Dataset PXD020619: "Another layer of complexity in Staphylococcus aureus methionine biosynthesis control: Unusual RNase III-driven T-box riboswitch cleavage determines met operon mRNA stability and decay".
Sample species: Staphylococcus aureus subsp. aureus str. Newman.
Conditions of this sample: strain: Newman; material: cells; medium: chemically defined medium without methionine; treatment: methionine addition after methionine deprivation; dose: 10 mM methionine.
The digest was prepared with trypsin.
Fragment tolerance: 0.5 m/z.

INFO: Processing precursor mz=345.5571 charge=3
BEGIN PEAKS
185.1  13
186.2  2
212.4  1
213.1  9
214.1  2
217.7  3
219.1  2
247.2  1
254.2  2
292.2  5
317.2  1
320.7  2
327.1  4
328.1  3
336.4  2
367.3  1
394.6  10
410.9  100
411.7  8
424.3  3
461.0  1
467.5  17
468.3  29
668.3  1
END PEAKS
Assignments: 254.2 y2, 367.3 y3, 424.3 y4, 213.1 y4^2+, 394.6 y7^2+, 468.3 y8^2+, 247.2 b2, 668.3 b6, 219.1 a2
Leading candidate: VFK[+8.0142]DIGIVK[+8.0142], 0.99
PTMs: a heavy SILAC label on K3 and a heavy SILAC label on K9
Chemical formula: C37[13C]12H83N7[15N]4O12
Share of listed intensity explained: 26%
Cleavages seen: 5 of 8
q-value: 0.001
Neutral mass: 1033.649 Da
Order not shown by the fragments: K3-I5, V8-K9